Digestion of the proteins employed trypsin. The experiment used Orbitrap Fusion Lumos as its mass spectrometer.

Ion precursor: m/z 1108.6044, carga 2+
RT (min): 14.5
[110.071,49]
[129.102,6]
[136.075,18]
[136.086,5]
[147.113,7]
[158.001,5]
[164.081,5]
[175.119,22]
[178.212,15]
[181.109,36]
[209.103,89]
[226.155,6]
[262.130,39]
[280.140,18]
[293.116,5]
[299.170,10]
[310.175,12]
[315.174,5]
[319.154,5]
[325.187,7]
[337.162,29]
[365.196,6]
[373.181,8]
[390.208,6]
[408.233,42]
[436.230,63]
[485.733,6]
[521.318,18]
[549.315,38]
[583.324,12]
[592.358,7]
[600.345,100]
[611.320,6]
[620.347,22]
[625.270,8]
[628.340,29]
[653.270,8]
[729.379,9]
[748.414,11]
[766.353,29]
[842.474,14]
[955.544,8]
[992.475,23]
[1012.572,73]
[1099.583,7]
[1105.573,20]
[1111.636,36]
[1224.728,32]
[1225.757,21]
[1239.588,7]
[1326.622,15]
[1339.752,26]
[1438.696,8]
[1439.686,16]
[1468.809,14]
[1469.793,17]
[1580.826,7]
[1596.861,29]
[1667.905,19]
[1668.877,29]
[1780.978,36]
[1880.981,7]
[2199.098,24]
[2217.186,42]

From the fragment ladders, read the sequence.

The precursor's neutral mass is 2215.194 Da, given m/z 1108.6044 and charge 2+.

From the C-terminus, the y series, with water plus one proton (19.018) as its origin:
y1 175.119: +156.101 = R
y3 390.208: +215.089 = tentatively N + T, or Q + S, order unknown
y5 600.345: +210.137 = tentatively L/I + P, order unknown
y6 729.379: +129.034 = E
y7 842.474: +113.095 = L/I
y8 955.544: +113.070 = L/I
y9 1012.572: +57.028 = G
y10 1111.636: +99.064 = V
y11 1224.728: +113.092 = L/I
y12 1339.752: +115.024 = D
y13 1468.809: +129.057 = E
y14 1596.861: +128.052 = Q
y15 1667.905: +71.044 = A
y16 1780.978: +113.073 = L/I
Intact peptide (MH+) less the final y ion: 435.22 = a gap of unknown composition

b ions, from the N-terminus, starting at a proton (1.007):
b2 209.103: +208.096 = tentatively A + H, order unknown
b3 280.140: +71.037 = A
b4 337.162: +57.022 = G
b5 436.230: +99.068 = V
b6 549.315: +113.085 = L/I
b7 620.347: +71.032 = A
b8 748.414: +128.067 = Q
b10 992.475: +244.061 = tentatively D + E, order unknown
b11 1105.573: +113.098 = L/I

Putting the steps together: (208.096 Da)AGVLAQEDLVGLLE(210.137 Da)(215.089 Da)R. This is not a full sequence. Any L could be I.

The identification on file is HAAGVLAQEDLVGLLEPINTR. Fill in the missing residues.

208.096: HA, 208.096 by calculation
210.137: PI, 210.137 by calculation
215.089: NT, 215.091 by calculation
Peptide mass: 2215.196 Da (calculated).

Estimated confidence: very strong, 99%
Fragment assignments:
110.071  Imm-H
175.119  y1
181.109  a2
209.103  b2
262.130  b3-H2O
280.140  b3
299.170  internal-AAGV
319.154  b4-H2O
325.187  internal-PIN
337.162  b4
373.181  y3-NH3
390.208  y3
408.233  a5
436.230  b5
521.318  a6
549.315  b6
583.324  y5-NH3
592.358  a7
600.345  y5
620.347  b7
729.379  y6
748.414  b8
842.474  y7
955.544  y8
992.475  b10
1012.572  y9
1099.583  precursor-H2O^2+
1105.573  b11
1111.636  y10
1224.728  y11
1339.752  y12
1468.809  y13
1469.793  b15-H2O
1596.861  y14
1667.905  y15
1780.978  y16